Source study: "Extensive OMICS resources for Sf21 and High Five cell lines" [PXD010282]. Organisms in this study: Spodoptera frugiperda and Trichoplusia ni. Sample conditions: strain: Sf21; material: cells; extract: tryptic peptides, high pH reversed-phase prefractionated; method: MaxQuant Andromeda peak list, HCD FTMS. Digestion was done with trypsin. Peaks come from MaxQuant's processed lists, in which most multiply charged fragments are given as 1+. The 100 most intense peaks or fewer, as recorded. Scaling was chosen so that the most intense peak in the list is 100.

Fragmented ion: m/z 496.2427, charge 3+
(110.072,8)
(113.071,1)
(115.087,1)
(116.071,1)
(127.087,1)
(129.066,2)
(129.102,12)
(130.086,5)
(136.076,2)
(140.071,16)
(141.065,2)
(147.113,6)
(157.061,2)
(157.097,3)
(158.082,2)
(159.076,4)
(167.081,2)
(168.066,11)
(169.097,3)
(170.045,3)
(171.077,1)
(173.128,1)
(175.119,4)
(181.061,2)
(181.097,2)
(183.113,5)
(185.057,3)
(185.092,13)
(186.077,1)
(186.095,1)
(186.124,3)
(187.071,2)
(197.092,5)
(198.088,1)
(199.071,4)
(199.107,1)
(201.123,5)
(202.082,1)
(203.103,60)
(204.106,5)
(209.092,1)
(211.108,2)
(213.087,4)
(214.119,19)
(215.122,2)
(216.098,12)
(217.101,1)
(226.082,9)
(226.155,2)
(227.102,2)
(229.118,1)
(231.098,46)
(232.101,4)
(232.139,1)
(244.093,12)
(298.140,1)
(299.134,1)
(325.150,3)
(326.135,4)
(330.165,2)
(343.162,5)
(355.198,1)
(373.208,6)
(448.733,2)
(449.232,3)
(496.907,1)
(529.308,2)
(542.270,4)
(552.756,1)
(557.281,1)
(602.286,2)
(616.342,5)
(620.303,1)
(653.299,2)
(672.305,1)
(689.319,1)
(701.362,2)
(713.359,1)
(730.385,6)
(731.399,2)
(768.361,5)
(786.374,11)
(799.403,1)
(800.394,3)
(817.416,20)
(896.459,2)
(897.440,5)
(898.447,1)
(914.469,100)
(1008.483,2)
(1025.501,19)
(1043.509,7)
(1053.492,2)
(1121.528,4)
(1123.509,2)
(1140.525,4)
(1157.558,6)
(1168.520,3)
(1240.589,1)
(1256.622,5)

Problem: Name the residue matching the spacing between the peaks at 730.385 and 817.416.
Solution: They sit 87.031 apart, and that matches serine (S) (residue mass 87.032).

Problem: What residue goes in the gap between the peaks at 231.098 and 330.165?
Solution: Gap of 99.067 observed, consistent with residue mass 99.068 for valine (V).

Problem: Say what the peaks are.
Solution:
ion	m/z
y1-18	129.102
y1-17	130.086
y1	147.113
int(PS-28)	157.097
int(PS-18)	167.081
int(PS)	185.092
int(PS) M+1	186.095
int(VN-28)	186.124
int(EP-28)	199.107
int(EV-28)	201.123
int(SN)	202.082
a2	203.103
a2 M+1	204.106
int(EP-18)	209.092
int(EV-18)	211.108
b2-18	213.087
int(VN)	214.119
int(VN) M+1	215.122
int(NE-28)	216.098
int(NE-28) M+1	217.101
int(NE-18)	226.082
int(EP)	227.102
int(EV)	229.118
b2	231.098
b2 M+1	232.101
int(NE)	244.093
int(PSN)	299.134
int(EVN-18)	325.150
b3	330.165
int(EVN)	343.162
y3-18	355.198
y3	373.208
y8-18^2	448.733
y4	529.308
int(PSNSR)	542.270
y5	616.342
y11-17^2	620.303
y6-17	713.359
y6	730.385
y7-18	799.403
y7-17	800.394
y7	817.416
y8-18	896.459
y8-17	897.440
y8-17 M+1	898.447
y8	914.469
y9-18	1025.501
y9	1043.509
y10-17	1140.525
y10	1157.558
y11	1256.622

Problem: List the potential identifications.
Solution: TEVNEPSNSRPEK
Est. probability: 99%
Other contenders: nothing close

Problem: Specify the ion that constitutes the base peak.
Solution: The peak at m/z 914.469 is y8: the last 8 residues (PSNSRPEK), charge 1+.